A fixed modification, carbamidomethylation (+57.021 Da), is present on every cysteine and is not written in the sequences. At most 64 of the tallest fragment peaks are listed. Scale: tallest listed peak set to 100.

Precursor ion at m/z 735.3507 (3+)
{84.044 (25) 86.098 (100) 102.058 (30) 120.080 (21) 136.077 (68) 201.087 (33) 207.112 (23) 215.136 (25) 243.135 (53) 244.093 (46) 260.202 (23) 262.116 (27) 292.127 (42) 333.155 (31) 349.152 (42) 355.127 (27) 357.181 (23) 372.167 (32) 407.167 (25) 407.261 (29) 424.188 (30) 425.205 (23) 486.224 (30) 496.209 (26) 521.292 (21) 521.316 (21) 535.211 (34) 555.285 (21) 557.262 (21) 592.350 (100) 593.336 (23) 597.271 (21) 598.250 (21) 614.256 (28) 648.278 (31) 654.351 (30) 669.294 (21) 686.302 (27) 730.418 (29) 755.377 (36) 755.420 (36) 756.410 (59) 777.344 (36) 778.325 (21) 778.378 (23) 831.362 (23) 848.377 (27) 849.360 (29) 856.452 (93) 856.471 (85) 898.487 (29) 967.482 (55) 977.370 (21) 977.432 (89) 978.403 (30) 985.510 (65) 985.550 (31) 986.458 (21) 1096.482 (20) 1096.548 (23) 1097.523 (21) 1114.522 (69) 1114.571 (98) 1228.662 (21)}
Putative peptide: YQDQLEAEIEETYANFIK (99%)
Mods: none | Calculated monoisotopic mass: 2203.0321 Da | Mass error: -0.8 ppm | Intensity explained: 50% | Bond coverage: 12 of 17 | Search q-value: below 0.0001 | Taxon: Homo sapiens
Ion assignments:
{84.044 (25) [immonium E-18] 86.098 (100) [immonium L/I] 102.058 (30) [none] 120.080 (21) [immonium F] 136.077 (68) [immonium Y] 201.087 (33) [int. EA] 207.112 (23) [none] 215.136 (25) [none] 243.135 (53) [int. LE] 244.093 (46) [int. QD] 260.202 (23) [none] 262.116 (27) [none] 292.127 (42) [b2] 333.155 (31) [int. ANF] 349.152 (42) [int. YAN] 355.127 (27) [none] 357.181 (23) [none] 372.167 (32) [none] 407.167 (25) [none] 407.261 (29) [y3] 424.188 (30) [none] 425.205 (23) [none] 486.224 (30) [none] 496.209 (26) [none] 521.292 (21) [none] 521.316 (21) [y4] 535.211 (34) [b4] 555.285 (21) [none] 557.262 (21) [none] 592.350 (100) [y5] 593.336 (23) [none] 597.271 (21) [none] 598.250 (21) [none] 614.256 (28) [none] 648.278 (31) [none] 654.351 (30) [none] 669.294 (21) [none] 686.302 (27) [none] 730.418 (29) [none] 755.377 (36) [none] 755.420 (36) [y6] 756.410 (59) [none] 777.344 (36) [b6] 778.325 (21) [none] 778.378 (23) [none] 831.362 (23) [b7-17] 848.377 (27) [b7] 849.360 (29) [none] 856.452 (93) [y7] 856.471 (85) [none] 898.487 (29) [none] 967.482 (55) [y8-18] 977.370 (21) [none] 977.432 (89) [b8] 978.403 (30) [none] 985.510 (65) [y8] 985.550 (31) [none] 986.458 (21) [none] 1096.482 (20) [none] 1096.548 (23) [y9-18] 1097.523 (21) [y9-17] 1114.522 (69) [y9] 1114.571 (98) [none] 1228.662 (21) [none]}

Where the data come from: In terms of species, the sample is from Homo sapiens. Sample conditions: material: induced pluripotent stem cells; strain: 32R1-P32. Digested with trypsin. MS/MS acquired on TripleTOF 5600.